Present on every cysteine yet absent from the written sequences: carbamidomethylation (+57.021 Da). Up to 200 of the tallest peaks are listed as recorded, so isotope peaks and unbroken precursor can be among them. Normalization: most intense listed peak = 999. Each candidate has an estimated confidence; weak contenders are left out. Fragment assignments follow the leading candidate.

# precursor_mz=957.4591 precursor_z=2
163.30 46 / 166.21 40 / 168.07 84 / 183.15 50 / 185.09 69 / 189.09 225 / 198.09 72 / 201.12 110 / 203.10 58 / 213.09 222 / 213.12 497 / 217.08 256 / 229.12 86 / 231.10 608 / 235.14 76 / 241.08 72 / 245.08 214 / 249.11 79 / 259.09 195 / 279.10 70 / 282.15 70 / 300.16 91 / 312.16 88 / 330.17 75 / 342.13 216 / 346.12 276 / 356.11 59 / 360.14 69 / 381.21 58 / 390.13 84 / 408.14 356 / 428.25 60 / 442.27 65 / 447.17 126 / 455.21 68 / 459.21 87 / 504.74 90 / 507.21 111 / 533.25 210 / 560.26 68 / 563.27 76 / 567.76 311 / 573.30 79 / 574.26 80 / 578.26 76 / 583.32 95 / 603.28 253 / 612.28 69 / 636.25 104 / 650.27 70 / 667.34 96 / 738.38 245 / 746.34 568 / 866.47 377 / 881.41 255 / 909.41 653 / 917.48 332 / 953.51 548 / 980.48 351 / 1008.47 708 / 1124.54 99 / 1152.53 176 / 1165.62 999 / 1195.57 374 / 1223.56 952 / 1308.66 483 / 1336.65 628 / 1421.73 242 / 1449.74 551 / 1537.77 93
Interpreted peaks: 249.11 y2 | 578.26 y5 | 574.26 b5 | 746.34 b7 | 909.41 b8 | 1008.47 b9 | 504.74 b9^2 | 533.25 b10^2 | 1152.53 b11 | 1223.56 b12 | 612.28 b12^2 | 1336.65 b13 | 1449.74 b14 | 231.10 y2-H2O | 360.14 y3-H2O | 447.17 y4-H2O | 560.26 y5-H2O | 567.76 b11-H2O^2 | 603.28 b12-H2O^2 | 881.41 a8 | 980.48 a9 | 1124.54 a11 | 1195.57 a12 | 1308.66 a13 | 1421.73 a14 | 189.09 int. SE-CO | 201.12 int. LS | 217.08 int. SE | 241.08 int. EE-H2O | 259.09 int. EE | 312.16 int. LSE-H2O | 330.17 int. LSE | 346.12 int. SEE | 459.21 int. LSEE
Peptide: DSRTNTAYVGSAILSEET
Assignment confidence: 99%
Modified residues: none; Elemental formula: C79H128N22O33; Calculated monoisotopic mass: 1912.9014 Da; Error: +1.2 ppm; Explained intensity: 61%; Cleavages seen: 10 of 17; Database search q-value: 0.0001; Protein match: Pleckstrin homology domain-containing family B member 2 (Plekhb2, Q9QZC7); Position in protein: 106-123; Protein's organism: Mus musculus; Residues the ladder does not order: D1-N5, T6-A7, S15-E16, E17-T18

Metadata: The peptides were measured without protease digestion. Acquisition was done on Q Exactive.